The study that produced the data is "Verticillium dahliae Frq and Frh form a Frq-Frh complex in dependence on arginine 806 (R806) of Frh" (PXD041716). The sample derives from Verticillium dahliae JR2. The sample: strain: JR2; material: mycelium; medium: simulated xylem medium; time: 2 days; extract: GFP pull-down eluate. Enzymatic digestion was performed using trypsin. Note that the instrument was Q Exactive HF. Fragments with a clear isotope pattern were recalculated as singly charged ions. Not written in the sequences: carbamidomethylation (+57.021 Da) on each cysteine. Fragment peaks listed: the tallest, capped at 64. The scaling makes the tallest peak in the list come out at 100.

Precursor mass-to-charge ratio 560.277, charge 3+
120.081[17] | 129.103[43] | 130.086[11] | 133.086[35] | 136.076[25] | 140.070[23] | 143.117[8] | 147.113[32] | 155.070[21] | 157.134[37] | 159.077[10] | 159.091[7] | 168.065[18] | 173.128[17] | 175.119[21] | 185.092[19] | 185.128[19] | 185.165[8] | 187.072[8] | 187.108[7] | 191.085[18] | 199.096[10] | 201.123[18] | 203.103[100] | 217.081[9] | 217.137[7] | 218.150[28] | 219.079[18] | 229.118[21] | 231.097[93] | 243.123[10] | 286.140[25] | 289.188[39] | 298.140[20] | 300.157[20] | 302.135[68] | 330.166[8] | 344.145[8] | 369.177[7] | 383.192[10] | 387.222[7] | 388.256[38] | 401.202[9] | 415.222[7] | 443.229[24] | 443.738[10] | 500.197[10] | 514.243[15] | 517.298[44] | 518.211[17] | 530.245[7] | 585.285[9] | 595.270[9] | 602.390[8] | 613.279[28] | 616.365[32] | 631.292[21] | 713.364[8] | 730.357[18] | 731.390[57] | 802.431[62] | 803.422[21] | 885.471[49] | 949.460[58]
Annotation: y1-H2O (129.103), y1-NH3 (130.086), y1 (147.113), int(AI-CO) (157.134), int(AD-CO) (159.077), int(AI) (185.128), int(AD) (187.072), int(M[Oxidation]A-CO) (191.085), y2-NH3 (201.123), a2 (203.103), int(DT) (217.081), y2 (218.150), int(M[Oxidation]A) (219.079), int(ID) (229.118), b2 (231.097), int(ADV) (286.140), y3 (289.188), int(AID) (300.157), b3 (302.135), int(IDT) (330.166), int(DVE) (344.145), a4 (387.222), y4 (388.256), int(AIDT) (401.202), b4 (415.222), y5 (517.298), b5 (530.245), b6-H2O (613.279), y6 (616.365), b6 (631.292), b7 (730.357), y7 (731.390), y8 (802.431), y9-CH4SO (885.471), y9 (949.460)
Peptide: TEAIDTVM[Oxidation]ADVEVAAK [very strong]
Modifications: oxidation on M8
Monoisotopic mass: 1677.8131 Da
Share of listed intensity explained: 72%
Backbone bonds with an ion: 14 of 15
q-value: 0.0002
From protein: ATP-dependent RNA helicase DOB1 (BJF96_g3877, A0AA44WN79)
Protein positions: 55-70
Species: Verticillium dahliae
Order not shown by the fragments: T1-E2